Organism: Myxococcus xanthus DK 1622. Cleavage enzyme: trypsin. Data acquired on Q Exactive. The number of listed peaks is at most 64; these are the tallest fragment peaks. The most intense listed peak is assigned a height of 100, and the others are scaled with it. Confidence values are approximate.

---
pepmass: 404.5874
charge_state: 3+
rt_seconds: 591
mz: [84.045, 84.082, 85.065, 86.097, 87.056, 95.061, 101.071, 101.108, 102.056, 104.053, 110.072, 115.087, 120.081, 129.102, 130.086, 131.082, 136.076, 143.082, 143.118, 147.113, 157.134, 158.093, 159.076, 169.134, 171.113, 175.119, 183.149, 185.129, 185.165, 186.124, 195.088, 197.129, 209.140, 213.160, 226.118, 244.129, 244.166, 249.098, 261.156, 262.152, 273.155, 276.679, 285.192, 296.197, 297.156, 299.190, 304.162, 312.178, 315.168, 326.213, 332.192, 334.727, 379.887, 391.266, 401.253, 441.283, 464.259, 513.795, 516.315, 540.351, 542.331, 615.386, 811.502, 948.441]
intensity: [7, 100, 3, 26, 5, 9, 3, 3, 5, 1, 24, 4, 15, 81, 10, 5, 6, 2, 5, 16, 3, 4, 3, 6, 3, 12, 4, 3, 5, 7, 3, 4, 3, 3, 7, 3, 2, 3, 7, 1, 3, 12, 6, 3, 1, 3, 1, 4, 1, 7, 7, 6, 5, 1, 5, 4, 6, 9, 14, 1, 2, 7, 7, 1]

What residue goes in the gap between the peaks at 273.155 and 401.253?
Observed difference: 128.098. Matching residue: lysine (K). Residue mass: 128.095.

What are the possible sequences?
1) KSGKPVVLAANK [confident]

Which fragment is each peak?
K-NH3 immonium = 84.082, L/I immonium = 86.097, N immonium = 87.056, a1 = 101.108, y1-H2O = 129.102, y1-NH3 = 130.086, y2++ = 131.082, y1 = 147.113, y2-NH3 = 244.129, y2 = 261.156, b3 = 273.155, internal-PVV = 296.197, b6++ = 299.190, y3-NH3 = 315.168, y3 = 332.192, b4 = 401.253, y5 = 516.315, y11++ = 542.331, y6 = 615.386, y8 = 811.502

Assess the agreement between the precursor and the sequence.
The error is +0.5 ppm, given a calculated m/z of 404.5872.

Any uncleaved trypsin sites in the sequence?
1, located after K1.

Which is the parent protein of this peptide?
GTPase Der (der, Q1D5X5), residues 109 to 120.

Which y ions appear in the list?
y1, y2, y3, y5, y6, y8 and y11.